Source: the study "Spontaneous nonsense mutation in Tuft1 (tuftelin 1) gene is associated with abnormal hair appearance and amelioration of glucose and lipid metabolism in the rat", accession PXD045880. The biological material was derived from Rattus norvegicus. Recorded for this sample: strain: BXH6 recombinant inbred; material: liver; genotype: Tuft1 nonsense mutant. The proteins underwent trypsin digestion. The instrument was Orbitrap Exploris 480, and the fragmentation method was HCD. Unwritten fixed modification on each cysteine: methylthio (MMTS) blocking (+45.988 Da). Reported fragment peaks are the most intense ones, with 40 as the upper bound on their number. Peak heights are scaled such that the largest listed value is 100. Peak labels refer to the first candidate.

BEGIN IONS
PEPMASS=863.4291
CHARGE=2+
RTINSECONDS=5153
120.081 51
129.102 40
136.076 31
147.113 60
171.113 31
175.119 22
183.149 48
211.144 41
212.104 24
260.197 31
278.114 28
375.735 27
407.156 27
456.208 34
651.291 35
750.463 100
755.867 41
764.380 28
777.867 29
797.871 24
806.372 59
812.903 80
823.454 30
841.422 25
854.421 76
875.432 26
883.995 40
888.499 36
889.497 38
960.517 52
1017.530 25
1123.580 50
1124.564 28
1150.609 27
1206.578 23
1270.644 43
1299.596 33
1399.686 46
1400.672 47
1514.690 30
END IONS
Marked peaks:
- 812.903: y(13)++
- 854.421: p-H2O++
- 147.113: y(1)
- 960.517: y(8)
- 120.081: imm(F)
- 1123.580: y(9)
- 1399.686: y(11)
- 1270.644: y(10)
- 755.867: y(12)-NH3++
- 129.102: y(1)-H2O
- 651.291: b(11)-H2O++
- 456.208: b(4)
- 171.113: a(2)
- 260.197: y(2)
- 136.076: imm(Y)
- 823.454: y(7)
- 764.380: y(12)++
ID: TPQEFYHDTLSFLK (0.99)
Monoisotopic mass: 1724.8410 Da | Bonds covered: 9 of 13 | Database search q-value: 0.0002 | Taxon: Rattus norvegicus | Order not fixed by the main ion series: D8-F12